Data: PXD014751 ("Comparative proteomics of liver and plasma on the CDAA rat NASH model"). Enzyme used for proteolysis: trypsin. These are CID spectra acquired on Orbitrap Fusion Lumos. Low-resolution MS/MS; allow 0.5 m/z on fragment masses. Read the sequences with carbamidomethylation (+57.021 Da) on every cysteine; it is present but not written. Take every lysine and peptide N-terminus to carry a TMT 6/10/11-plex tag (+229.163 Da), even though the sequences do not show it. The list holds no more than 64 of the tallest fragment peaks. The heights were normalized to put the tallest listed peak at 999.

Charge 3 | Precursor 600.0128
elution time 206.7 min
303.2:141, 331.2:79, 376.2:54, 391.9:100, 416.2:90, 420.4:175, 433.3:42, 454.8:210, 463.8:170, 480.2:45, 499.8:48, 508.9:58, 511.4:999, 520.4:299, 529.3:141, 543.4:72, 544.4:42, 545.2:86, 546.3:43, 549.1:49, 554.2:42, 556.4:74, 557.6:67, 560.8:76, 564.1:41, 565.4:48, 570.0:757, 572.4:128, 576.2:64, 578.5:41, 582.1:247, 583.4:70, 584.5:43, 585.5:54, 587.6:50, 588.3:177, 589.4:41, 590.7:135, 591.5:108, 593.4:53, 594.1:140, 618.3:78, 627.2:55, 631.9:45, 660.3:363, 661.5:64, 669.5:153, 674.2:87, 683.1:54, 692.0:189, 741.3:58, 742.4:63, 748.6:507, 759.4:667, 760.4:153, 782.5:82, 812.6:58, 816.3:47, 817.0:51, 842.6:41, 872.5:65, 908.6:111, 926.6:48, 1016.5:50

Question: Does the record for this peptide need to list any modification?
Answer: No, there is none to report.

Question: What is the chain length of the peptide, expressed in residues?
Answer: The peptide is 15 residues long.

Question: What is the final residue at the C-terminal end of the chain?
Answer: Arginine, written R.

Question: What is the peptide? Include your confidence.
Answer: TPGLALGSLVDEIQR (0.99)

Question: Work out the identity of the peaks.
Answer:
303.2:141 y2 or a1, 331.2:79 b1, 376.2:54 unassigned, 391.9:100 b6++, 416.2:90 y3, 420.4:175 b7++, 433.3:42 unassigned, 454.8:210 b8-H2O++, 463.8:170 b8++, 480.2:45 unassigned, 499.8:48 unassigned, 508.9:58 y9++, 511.4:999 b9-H2O++, 520.4:299 b9++, 529.3:141 unassigned, 543.4:72 unassigned, 544.4:42 unassigned, 545.2:86 y4, 546.3:43 unassigned, 549.1:49 unassigned, 554.2:42 unassigned, 556.4:74 unassigned, 557.6:67 unassigned, 560.8:76 unassigned, 564.1:41 unassigned, 565.4:48 y10++, 570.0:757 b10++, 572.4:128 unassigned, 576.2:64 unassigned, 578.5:41 unassigned, 582.1:247 unassigned, 583.4:70 unassigned, 584.5:43 unassigned, 585.5:54 unassigned, 587.6:50 unassigned, 588.3:177 unassigned, 589.4:41 unassigned, 590.7:135 unassigned, 591.5:108 unassigned, 593.4:53 unassigned, 594.1:140 prec-H2O+++, 618.3:78 unassigned, 627.2:55 unassigned, 631.9:45 unassigned, 660.3:363 y5, 661.5:64 y5 isotope, 669.5:153 b5, 674.2:87 unassigned, 683.1:54 unassigned, 692.0:189 b12++, 741.3:58 unassigned, 742.4:63 y6-NH3, 748.6:507 b13++, 759.4:667 y6, 760.4:153 y6 isotope, 782.5:82 b6, 812.6:58 b14++, 816.3:47 unassigned, 817.0:51 unassigned, 842.6:41 unassigned, 872.5:65 y7, 908.6:111 b8-H2O, 926.6:48 b8, 1016.5:50 y9

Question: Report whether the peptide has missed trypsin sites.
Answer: No.

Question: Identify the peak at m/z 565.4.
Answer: m/z 565.4 is assigned as y10++, that is, the last 10 residues (LGSLVDEIQR), charge 2+.